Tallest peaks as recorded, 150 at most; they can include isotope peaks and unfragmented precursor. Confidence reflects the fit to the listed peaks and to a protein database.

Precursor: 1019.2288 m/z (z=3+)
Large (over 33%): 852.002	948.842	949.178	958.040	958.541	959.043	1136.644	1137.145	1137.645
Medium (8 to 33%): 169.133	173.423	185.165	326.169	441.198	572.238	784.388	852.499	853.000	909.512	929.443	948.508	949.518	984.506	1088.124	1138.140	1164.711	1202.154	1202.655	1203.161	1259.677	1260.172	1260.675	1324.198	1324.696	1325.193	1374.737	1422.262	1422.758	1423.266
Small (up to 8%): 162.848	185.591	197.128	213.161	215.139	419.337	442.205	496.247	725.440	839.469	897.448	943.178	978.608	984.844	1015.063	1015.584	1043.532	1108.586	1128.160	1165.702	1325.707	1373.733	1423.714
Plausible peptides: {"VLPVEDMPFLPN[+0.9840]GRPLDIVLNPLGVPSR": "strong, 90%"}
Formula: C140H227N35O39S | Intensity explained: 88% | Backbone bonds with an ion: 12 of 27 | Order not shown by the fragments: V1-L2, F9-L10, G13-D17, I18-L20, N21-R28
Assigned peaks: 169.133 [PV-CO internal]; 185.165 [a2]; 197.128 [PV internal]; 213.161 [b2]; 326.169 [PVE internal]; 441.198 [PVED internal]; 442.205 [PVED internal M+1]; 572.238 [PVEDM internal]; 784.388 [b7]; 839.469 [y8]; 852.002 [y16++]; 852.499 [y16++ M+1]; 853.000 [y16++ M+2]; 909.512 [y17++]; 948.508 [y26+++]; 948.842 [y26+++ M+1]; 949.178 [y26+++ M+2]; 949.518 [y26+++ M+3]; 958.040 [y18++]; 958.541 [y18++ M+1]; 959.043 [y18++ M+2]; 1088.124 [y20++]; 1136.644 [y21++]; 1137.145 [y21++ M+1]; 1137.645 [y21++ M+2]; 1138.140 [y21++ M+3]; 1164.711 [y11]; 1202.154 [y22++]; 1202.655 [y22++ M+1]; 1203.161 [y22++ M+2]; 1259.677 [y23++]; 1260.172 [y23++ M+1]; 1260.675 [y23++ M+2]; 1324.198 [y24++]; 1324.696 [y24++ M+1]; 1325.193 [y24++ M+2]; 1373.733 [y25++]; 1422.262 [y26++]; 1422.758 [y26++ M+1]; 1423.266 [y26++ M+2]

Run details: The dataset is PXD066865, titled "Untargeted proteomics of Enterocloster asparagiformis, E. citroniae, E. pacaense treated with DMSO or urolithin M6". Proteolytic enzyme: trypsin. Analysis was carried out on Orbitrap Fusion.